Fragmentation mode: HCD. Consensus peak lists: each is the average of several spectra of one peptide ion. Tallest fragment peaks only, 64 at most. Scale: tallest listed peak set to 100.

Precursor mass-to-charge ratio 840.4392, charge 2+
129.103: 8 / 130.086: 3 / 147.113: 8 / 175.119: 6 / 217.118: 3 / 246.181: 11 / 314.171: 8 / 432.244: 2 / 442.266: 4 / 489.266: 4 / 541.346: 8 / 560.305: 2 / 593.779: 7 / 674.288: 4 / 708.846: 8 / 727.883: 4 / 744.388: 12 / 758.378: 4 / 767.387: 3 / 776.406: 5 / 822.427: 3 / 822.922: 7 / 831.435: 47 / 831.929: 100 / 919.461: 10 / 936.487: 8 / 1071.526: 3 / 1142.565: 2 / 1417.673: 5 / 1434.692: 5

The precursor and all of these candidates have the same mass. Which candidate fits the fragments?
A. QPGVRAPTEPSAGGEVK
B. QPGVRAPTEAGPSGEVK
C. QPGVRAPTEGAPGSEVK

A fits best. The b and y ions that match come to 13 for A, 11 for B and 10 for C.

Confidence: 0.99
Fragment assignments: y1 (147.113) | y2 (246.181) | y4 (432.244) | y5 (489.266) | y6 (560.305) | y8 (744.388) | y11 (1071.526) | y12 (1142.565) | y15++ (727.883) | y16++ (776.406) | b9 (936.487) | b15 (1434.692) | b16++ (767.387) | y1-H2O (129.103) | y1-NH3 (130.086) | b9-NH3 (919.461) | b15-NH3 (1417.673) | b15-H2O++ (708.846) | b16-H2O++ (758.378) | p-H2O++ (831.435) | p-NH3++ (831.929)